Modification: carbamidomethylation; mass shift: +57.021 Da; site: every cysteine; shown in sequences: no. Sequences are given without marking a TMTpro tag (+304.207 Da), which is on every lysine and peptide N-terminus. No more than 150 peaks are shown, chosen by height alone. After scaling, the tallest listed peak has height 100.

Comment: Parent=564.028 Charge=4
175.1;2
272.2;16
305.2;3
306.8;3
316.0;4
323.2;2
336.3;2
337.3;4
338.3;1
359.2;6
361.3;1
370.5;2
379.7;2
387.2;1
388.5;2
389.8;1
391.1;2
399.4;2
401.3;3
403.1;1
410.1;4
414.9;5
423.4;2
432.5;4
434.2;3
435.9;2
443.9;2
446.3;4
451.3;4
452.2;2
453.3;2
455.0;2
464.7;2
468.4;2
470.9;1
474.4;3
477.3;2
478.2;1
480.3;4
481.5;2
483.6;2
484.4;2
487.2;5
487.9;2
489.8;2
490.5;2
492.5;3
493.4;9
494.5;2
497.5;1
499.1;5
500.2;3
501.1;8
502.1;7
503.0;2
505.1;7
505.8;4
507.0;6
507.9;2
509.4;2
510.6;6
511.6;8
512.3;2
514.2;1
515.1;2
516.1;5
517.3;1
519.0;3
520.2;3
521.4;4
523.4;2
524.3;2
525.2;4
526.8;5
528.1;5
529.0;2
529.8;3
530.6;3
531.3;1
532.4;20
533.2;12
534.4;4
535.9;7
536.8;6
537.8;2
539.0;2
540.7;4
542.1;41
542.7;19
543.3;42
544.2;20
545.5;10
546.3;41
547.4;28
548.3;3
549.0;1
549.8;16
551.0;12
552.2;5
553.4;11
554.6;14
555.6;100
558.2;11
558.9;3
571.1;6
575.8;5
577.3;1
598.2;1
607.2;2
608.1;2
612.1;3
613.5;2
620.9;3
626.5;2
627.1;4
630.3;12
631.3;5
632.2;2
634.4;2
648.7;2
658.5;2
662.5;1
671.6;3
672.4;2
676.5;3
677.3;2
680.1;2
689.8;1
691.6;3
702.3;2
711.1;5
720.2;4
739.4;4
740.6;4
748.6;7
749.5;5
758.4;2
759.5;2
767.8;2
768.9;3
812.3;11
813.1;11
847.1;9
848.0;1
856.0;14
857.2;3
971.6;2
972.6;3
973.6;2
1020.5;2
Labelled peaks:
* 359.2 = y3 +PSR
* 446.3 = y4 +S
* 543.3 = y5 +P
* 272.2 = y5++
* 630.3 = y6 +S
* 521.4 = b2 +Q[Deamidated]S
* 812.3 = b14++
* 542.1 = b14+++
* 856.0 = b15++ +S
* 847.1 = b15-H2O++
* 493.4 = a2 or b13-H2O+++
* 544.2 = y5 13C
* 631.3 = y6 13C
Assignment: Q[Deamidated]SLGHGQHGSGSGQSPSPSR (fairly high, 95%)
Bonds covered: 5 of 19
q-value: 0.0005
Observed mass: 2252.083 Da

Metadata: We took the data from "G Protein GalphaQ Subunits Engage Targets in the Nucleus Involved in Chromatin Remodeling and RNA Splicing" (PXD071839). This sample is of Homo sapiens origin. Sample conditions: strain: HEK293A; material: cells; extract: streptavidin pulldown of biotinylated proteins; multiplexed conditions: Galphaq(Q209L)-TurboID, Galphaq(wild type)-TurboID, TurboID-CaaX control. Proteolysis was carried out with trypsin. Acquisition details: instrument Orbitrap Fusion, fragmentation CID. Fragment m/z values are accurate only to about 0.5.